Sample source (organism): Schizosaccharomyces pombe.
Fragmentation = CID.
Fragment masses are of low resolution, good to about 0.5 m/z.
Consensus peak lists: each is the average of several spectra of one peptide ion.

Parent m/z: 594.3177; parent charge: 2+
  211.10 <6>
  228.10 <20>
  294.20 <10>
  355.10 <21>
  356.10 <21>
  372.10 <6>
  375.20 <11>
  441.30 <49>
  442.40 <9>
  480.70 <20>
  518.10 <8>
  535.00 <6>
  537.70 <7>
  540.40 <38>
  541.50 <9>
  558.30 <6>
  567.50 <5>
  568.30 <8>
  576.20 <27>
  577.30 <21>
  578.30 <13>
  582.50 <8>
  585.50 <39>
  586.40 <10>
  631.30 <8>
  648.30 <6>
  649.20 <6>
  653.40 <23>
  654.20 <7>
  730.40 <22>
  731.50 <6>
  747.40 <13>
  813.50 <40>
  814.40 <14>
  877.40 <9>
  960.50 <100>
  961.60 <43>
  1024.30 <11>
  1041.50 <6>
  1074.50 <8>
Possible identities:
  LNFC[+57.0215]IVFFK, probability 0.99
PTMs: carbamidomethylation on C4
Molecular formula: C59H86N12O12S
Monoisotopic mass: 1186.6209 Da
Matched intensity: 75%
Bonds covered: 8 of 8
Order taken from the database: none
Peak assignments:
b2-NH3: 211.10
b2: 228.10
y2: 294.20
b3: 375.20
y3: 441.30
y3 iso1: 442.40
y7++: 480.70
b4-NH3: 518.10
y8++: 537.70
y4: 540.40
y4 iso1: 541.50
p-H2O++: 585.50
b5-NH3: 631.30
b5: 648.30
y5: 653.40
b6-NH3: 730.40
b6-NH3 iso1: 731.50
b6: 747.40
y6: 813.50
y6 iso1: 814.40
b7-NH3: 877.40
y7: 960.50
y7 iso1: 961.60
b8: 1041.50
y8: 1074.50